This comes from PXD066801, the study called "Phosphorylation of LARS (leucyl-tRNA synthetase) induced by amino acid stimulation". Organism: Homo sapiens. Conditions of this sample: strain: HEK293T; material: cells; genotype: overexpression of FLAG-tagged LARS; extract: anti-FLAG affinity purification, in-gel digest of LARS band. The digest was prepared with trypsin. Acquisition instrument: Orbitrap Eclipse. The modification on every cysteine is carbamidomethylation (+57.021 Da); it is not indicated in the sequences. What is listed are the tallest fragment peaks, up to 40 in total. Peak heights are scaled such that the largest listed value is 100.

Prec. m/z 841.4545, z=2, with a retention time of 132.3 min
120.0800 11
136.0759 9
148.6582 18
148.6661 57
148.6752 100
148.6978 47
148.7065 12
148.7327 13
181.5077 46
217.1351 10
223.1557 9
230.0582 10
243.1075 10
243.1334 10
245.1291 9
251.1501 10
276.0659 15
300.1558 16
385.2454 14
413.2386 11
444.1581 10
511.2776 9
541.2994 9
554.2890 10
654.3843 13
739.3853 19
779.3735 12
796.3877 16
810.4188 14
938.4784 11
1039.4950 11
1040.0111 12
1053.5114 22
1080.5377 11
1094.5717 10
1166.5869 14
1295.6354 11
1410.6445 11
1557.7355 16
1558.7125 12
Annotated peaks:
b2 243.1334
b3 300.1558
b4 413.2386
b6 654.3843
b10 1094.5717
a4 385.2454
Potential peptides:
- LEGLIQPDDLINQLT (confidence 0.75)
Observed mass: 1680.894 Da